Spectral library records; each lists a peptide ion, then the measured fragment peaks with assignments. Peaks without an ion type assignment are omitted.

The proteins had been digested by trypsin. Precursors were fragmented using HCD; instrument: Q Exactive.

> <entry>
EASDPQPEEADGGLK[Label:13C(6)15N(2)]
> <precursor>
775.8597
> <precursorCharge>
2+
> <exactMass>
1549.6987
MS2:
m=102.056 i=7.2 a1
m=137.116 i=4.3 y1-H2O
m=155.127 i=4.9 y1
m=173.092 i=12.3 a2
m=183.077 i=21.0 b2-H2O
m=198.124 i=4.6 internal PQ-CO
m=201.087 i=16.0 b2
m=203.066 i=4.6 internal SD
m=226.119 i=61.7 internal PQ
m=270.110 i=6.0 b3-H2O
m=382.254 i=20.0 y4
m=385.133 i=7.0 b4-H2O
m=403.148 i=6.5 b4
m=462.234 i=4.4 y9 2+
m=497.280 i=5.0 y5
m=568.318 i=6.5 y6
m=574.786 i=17.2 y11 2+
m=628.253 i=5.6 b6
m=923.458 i=100.0 y9
m=1034.487 i=5.4 y10-NH3
m=1148.573 i=31.9 y11
Estimated probability: 99%

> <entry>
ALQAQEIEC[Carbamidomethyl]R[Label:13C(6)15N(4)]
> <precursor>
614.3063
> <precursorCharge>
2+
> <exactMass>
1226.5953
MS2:
m=101.072 i=100.0 imm. Q
m=102.056 i=11.6 imm. E
m=157.134 i=83.7 a2
m=185.128 i=89.2 b2
m=200.104 i=12.7 internal QA
m=242.152 i=9.9 internal LQ
m=313.188 i=33.2 b3
m=345.158 i=40.9 y2
m=474.201 i=12.8 y3
m=513.241 i=27.3 y8-H2O 2+
m=587.285 i=29.3 y4
m=716.329 i=27.5 y5
m=844.389 i=31.6 y6
m=915.423 i=71.2 y7
m=1026.459 i=12.9 b9-NH3
m=1043.482 i=19.1 b9
Estimated probability: 99%

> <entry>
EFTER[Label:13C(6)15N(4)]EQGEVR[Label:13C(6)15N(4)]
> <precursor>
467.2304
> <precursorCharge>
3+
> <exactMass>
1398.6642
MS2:
m=101.072 i=26.5 imm. Q
m=102.056 i=32.0 a1
m=120.081 i=100.0 imm. F
m=185.128 i=48.1 y1
m=249.123 i=26.5 a2
m=259.108 i=12.5 b2-H2O
m=284.196 i=52.3 y2
m=447.243 i=27.2 y7 2+
m=470.260 i=22.4 y4
m=502.754 i=14.9 y8-H2O 2+
m=511.761 i=23.5 y8 2+
m=553.773 i=12.0 y9-NH3 2+
m=562.285 i=60.8 y9 2+
Estimated probability: 99%

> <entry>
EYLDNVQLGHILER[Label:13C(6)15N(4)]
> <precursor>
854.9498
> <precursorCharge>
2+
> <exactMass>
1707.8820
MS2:
m=110.072 i=23.5 imm. H
m=136.076 i=56.9 imm. Y
m=185.127 i=70.0 y1
m=201.124 i=16.6 internal LD-CO
m=229.118 i=20.4 internal LD
m=265.119 i=74.6 a2
m=275.104 i=26.0 b2-H2O
m=293.114 i=29.5 b2
m=343.160 i=17.4 internal LDN
m=427.254 i=22.9 y3
m=677.396 i=22.8 y5
m=734.417 i=90.9 y6
m=847.493 i=69.2 y7
m=975.560 i=100.0 y8
m=1188.664 i=21.4 y10
m=1303.690 i=24.4 y11
Estimated probability: 99%